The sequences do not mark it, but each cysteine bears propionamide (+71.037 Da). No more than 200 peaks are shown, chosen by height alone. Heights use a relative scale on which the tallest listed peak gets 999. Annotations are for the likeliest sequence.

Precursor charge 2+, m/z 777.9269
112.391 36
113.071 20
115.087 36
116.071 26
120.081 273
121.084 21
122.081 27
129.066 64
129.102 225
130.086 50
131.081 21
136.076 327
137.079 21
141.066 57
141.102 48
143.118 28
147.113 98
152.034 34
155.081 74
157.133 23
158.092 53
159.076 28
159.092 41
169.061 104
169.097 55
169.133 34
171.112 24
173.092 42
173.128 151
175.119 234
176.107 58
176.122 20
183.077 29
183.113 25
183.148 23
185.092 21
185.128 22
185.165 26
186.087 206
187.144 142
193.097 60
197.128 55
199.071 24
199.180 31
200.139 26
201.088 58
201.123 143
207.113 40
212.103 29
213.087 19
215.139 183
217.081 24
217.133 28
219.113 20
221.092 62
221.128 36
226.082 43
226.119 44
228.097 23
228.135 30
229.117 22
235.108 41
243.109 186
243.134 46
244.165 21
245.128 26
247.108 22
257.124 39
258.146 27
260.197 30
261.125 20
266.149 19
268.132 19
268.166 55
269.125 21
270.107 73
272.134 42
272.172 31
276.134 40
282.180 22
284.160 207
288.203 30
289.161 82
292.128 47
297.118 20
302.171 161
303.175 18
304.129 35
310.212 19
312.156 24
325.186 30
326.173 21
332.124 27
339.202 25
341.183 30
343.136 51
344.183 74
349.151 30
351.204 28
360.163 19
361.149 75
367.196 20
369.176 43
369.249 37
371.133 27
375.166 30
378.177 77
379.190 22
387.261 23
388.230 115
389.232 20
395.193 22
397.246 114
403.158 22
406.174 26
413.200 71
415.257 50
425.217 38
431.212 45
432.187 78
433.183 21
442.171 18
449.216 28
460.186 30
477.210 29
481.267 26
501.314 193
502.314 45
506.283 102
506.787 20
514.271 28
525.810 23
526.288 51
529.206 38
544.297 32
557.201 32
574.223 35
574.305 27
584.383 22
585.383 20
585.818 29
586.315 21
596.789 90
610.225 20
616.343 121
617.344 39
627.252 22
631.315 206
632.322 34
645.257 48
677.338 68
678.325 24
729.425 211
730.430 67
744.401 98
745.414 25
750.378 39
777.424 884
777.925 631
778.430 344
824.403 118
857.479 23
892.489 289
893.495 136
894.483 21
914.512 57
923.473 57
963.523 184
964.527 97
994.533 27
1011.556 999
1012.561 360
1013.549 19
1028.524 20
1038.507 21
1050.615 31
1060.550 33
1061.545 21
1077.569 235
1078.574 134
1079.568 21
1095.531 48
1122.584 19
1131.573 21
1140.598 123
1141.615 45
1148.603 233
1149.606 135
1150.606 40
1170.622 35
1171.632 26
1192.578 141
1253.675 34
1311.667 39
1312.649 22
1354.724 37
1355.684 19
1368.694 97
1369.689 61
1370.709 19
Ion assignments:
175.119: y1 +R
289.161: y2 +N
388.230: y3 +V
631.315: y6 +GGE
744.401: y7 +I
857.479: y8 +L
914.512: y9 +G
1011.556: y10 +P
506.283: y10²⁺
1140.598: y11 +E
1253.675: y12 +L
1354.724: y13 +T
201.123: b2 +SI
302.171: b3 +T
415.257: b4 +L
544.297: b5 +E
158.092: y1-NH3
272.134: y2-NH3
994.533: y10-NH3
1122.584: y11-H2O
183.113: b2-H2O
284.160: b3-H2O
397.246: b4-H2O
526.288: b5-H2O
173.128: a2
387.261: a4
777.925: prec²⁺
228.135: int(IGG)
268.166: int(PGL)
326.173: int(TLE-H2O)
344.183: int(TLE)
176.122: y1 isotope
303.175: b3 isotope
389.232: y3 isotope
506.787: y10²⁺ isotope
632.322: y6 isotope
778.430: prec²⁺ isotope
1012.561: y10 isotope
Shortlist:
  SITLEPGLIGGEVNR - 99%
Mods: none
Formula: C67H115N19O23
Calculated mass: 1553.8413 Da
Cleavages seen: 11 of 14
Protein: D-lactate dehydrogenase (cytochrome) (PANT1444_LOCUS3866, A0A7S0E4U2)
Residues the ladder does not order: S1-I2, G10-E12
Probable co-eluting peptide: GQGYANAYLDIVNR (2+, m/z 777.39): b2 186.087, b3 243.109, b4 406.174, b5 477.210, y4 501.314, y5 616.343, y6 729.425, y7 892.489, y8 963.523, y9 1077.569, y10 1148.603, y11 1311.667, y12 1368.694

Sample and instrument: The study isolates and characterises a virophage (PgVV-14T) that co-infects the alga Phaeocystis globosa together with the giant virus PgV-14T. Proteomics was done on purified viral particles, a virophage-only lysate, and infected versus control cells at early, middle and late infection (4, 6 and 8 h). Sample conditions: method: Q Exactive HF. Proteins were subjected to digestion with trypsin. The fragments were produced by HCD.